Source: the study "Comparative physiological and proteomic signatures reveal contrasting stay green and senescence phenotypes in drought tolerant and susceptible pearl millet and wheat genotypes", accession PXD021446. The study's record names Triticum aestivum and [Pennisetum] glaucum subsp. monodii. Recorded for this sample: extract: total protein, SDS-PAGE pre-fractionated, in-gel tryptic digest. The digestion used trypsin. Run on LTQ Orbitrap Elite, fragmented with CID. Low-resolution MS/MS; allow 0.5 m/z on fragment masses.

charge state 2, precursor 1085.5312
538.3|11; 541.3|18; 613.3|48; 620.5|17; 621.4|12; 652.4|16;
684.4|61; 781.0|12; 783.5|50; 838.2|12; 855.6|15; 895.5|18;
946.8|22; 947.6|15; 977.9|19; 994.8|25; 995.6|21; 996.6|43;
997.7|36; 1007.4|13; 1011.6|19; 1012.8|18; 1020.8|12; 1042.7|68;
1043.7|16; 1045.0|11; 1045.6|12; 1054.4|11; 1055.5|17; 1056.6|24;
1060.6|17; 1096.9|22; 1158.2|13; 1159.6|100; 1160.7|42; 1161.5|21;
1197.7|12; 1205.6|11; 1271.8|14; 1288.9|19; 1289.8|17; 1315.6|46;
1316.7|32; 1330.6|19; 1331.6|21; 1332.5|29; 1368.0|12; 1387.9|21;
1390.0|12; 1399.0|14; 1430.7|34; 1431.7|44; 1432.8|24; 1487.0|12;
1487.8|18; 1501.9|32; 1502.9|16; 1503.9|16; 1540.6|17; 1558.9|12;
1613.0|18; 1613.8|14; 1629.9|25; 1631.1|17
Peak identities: y5+ 613.3 | y6+ +A 684.4 | y7+ +V 783.5 | y8+ +Y 946.8 | y9+ +N 1060.6 | y10+ +V 1159.6 | y12+ +GV 1315.6 | y13+ +D 1430.7 | y14+ +A 1501.9 | y15+ +Q 1629.9 | b5+ 541.3 | b8+ +QAD 855.6 | b10+ +GV 1011.6 | b13+ +VNY 1387.9 | b14+ +V 1487.0 | y4-H2O+ 538.3 | b6-NH3+ 652.4 | b9-NH3+ 895.5 | y8+ isotope 947.6 | y10+ isotope 1160.7 | y12+ isotope 1316.7 | y14+ isotope 1502.9 | y15+ isotope 1631.1
Candidates, best first: {"VIDNVQADGVVNYVAGDM(+15.99)FK": "99%"}
PTMs: oxidation on M18 | Elemental formula: C95H148N24O32S | Theoretical neutral mass: 2169.0412 Da | Precursor mass error: +3.1 ppm | Intensity explained: 46% | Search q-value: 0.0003 | From protein: O-methyltransferase ZRP4 (CFC21_060724, A0A9R1GTK8) | Protein positions: 235-254 | Observed mass: 2169.048 Da